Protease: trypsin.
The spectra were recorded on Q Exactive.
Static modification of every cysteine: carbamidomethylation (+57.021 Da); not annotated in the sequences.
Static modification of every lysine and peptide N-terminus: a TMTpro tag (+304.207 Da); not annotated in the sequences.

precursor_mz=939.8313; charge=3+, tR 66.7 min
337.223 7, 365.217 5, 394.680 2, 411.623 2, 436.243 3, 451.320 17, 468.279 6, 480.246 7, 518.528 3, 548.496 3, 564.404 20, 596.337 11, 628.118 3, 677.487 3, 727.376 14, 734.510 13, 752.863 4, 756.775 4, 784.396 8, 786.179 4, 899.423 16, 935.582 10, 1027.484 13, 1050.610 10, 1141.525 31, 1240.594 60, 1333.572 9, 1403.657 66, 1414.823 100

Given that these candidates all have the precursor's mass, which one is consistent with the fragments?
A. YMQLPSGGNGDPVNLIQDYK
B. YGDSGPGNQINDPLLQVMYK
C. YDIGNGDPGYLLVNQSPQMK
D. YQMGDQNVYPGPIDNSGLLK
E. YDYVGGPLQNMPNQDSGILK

The answer is YQMGDQNVYPGPIDNSGLLK, option D. The matched b and y ions number 3 for A, 2 for B, 2 for C, 16 for D and 5 for E.

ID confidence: near certain
Marked peaks: internal-PGPI = 365.217; y1 = 451.320; b1 = 468.279; internal-PGPID = 480.246; y2 = 564.404; b2 = 596.337; y3 = 677.487; b3 = 727.376; y4 = 734.510; b4 = 784.396; b5 = 899.423; y6 = 935.582; b6 = 1027.484; y7 = 1050.610; b7 = 1141.525; b8 = 1240.594; b9 = 1403.657; y11 = 1414.823